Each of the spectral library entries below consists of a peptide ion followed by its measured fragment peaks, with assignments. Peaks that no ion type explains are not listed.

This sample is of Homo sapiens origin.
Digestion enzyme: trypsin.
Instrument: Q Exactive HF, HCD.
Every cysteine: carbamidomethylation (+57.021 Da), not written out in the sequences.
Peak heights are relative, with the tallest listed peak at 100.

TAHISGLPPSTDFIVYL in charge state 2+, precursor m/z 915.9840
136.075 62 imm(Y)
295.164 57 y2
310.150 10 b3
498.216 40 int. PPSTD
567.287 24 b6
589.295 27 b12 2+
645.287 19 int. PPSTDF
652.373 20 a7
662.825 47 b13 2+
663.328 57 b13 2+ isotope
680.370 100 b7
719.370 32 b14 2+
768.900 18 b15 2+
777.419 9 b8
1151.605 30 y10
1177.574 28 b12
1324.656 44 b13
1437.739 21 b14
1536.808 21 b15
1537.815 26 b15 isotope
Probability: 0.99

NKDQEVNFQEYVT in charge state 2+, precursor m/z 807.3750
120.081 32 imm(F)
136.075 100 imm(Y)
201.123 22 y2-H2O
219.133 28 y2
226.118 39 b2-NH3
235.144 28 int. YV-CO
243.146 9 b2
244.092 19 int. DQ
258.107 26 int. QE
263.138 26 int. YV
265.117 8 int. EY-CO
276.133 20 int. FQ
293.112 10 int. EY
357.176 10 int. QEV
390.175 8 int. NFQ
421.171 10 int. QEY
486.225 7 b4
488.230 7 b8 2+
519.219 26 int. NFQE
520.236 8 int. QEYV
543.753 7 b9-NH3 2+
608.268 26 b10-NH3 2+
615.272 27 b5
616.779 57 b10 2+
697.313 8 b6-NH3
698.300 19 b11 2+
714.341 49 b6
798.362 8 precursor-H2O 2+
828.379 31 b7
958.429 7 b8-NH3
975.452 19 b8
976.461 23 b8 isotope
1086.483 8 b9-NH3
1103.500 23 b9
1215.535 9 b10-NH3
1232.557 79 b10
1395.620 38 b11
Probability: 0.99